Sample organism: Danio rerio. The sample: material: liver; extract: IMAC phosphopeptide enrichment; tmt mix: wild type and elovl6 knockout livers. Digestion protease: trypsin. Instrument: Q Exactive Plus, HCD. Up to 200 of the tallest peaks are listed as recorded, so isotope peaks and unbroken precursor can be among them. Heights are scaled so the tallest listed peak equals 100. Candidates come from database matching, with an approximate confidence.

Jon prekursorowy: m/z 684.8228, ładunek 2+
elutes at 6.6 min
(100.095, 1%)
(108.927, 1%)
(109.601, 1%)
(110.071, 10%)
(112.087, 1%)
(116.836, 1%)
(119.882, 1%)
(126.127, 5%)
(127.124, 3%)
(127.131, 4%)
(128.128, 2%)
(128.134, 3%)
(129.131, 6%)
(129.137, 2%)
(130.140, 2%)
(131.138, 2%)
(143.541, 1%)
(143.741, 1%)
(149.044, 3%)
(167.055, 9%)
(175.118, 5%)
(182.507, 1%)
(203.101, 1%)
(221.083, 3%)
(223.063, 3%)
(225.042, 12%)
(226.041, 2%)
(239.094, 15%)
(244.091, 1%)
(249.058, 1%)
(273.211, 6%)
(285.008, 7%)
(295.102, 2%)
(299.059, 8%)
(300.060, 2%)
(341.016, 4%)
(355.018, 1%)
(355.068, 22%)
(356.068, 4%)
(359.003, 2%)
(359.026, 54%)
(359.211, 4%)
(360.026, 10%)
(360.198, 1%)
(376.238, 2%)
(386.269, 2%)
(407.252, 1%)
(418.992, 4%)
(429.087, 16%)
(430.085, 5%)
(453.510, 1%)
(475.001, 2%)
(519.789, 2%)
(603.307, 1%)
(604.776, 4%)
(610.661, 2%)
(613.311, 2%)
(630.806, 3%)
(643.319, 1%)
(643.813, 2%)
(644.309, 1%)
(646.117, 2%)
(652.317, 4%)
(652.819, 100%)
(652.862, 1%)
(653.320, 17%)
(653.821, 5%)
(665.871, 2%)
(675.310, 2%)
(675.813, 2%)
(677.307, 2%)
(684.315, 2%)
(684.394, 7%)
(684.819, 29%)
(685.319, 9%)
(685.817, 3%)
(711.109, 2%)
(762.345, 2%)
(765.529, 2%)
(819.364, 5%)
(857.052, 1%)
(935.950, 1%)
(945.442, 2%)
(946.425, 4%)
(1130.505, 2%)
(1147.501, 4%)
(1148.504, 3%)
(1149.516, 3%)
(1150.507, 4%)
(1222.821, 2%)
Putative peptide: [TMT6plex]-ETM[Oxidation]SSNNNAR
Posterior probability: 0.90
Calculated mass: 1367.6302 Da; Precursor mass error: +0.6 ppm; Intensity explained: 42%; Species: Danio rerio
Peaks accounted for:
mz,ion
112.087,immonium R-NH3
126.127,reporter
127.124,reporter
127.131,reporter
128.128,reporter
128.134,reporter
129.131,reporter
129.137,reporter
130.140,reporter
131.138,reporter
175.118,y1+
359.211,b1+
360.198,y3+
652.819,prec-CH4SO++
653.320,prec-CH4SO++ 13C
653.821,prec-CH4SO++ 13C2
675.310,y6+
684.819,prec++
685.319,prec++ 13C
685.817,prec++ 13C2
762.345,y7+
945.442,b7-CH4SO+
946.425,y9-CH4SO+